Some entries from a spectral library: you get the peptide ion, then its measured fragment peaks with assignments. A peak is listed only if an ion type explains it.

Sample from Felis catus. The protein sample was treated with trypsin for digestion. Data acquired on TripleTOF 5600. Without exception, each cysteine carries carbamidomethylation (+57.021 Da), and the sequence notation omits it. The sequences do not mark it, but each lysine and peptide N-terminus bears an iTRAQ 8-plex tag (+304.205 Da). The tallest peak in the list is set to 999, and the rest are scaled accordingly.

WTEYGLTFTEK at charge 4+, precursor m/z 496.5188
136.076	944	imm Y
272.159	148	int GLT
305.213	417	whole tag
451.307	999	y1
463.293	232	a1
491.288	392	b1
562.351	115	y2-H2O
574.330	436	b2-H2O
580.370	184	y2
592.339	157	b2
681.398	391	y3
693.374	134	a3
721.383	599	b3
828.467	120	y4
884.427	140	b4
923.455	168	b5-H2O
941.453	149	b5
Chance of being right: 99%

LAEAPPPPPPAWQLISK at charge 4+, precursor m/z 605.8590
159.093	371	imm W
305.211	168	whole tag
315.143	82	int WQ
390.305	129	a1
418.292	381	b1
451.316	523	y1
460.250	119	int PPPPA
489.325	437	b2
538.346	999	y2
557.305	102	int PPPPPA
590.379	109	a3
618.371	658	b3
689.405	991	b4
764.526	161	y4
883.521	198	b6
1343.783	111	y9
1440.836	129	y10
Chance of being right: 99%

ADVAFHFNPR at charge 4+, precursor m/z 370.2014
110.072	987	imm H
175.120	301	y1
255.149	603	y2-NH3
272.175	437	y2
376.244	141	b1
386.212	143	y3
491.282	157	b2
533.287	999	y4
653.314	88	y5-NH3
670.344	644	y5
817.421	242	y6
Chance of being right: 99%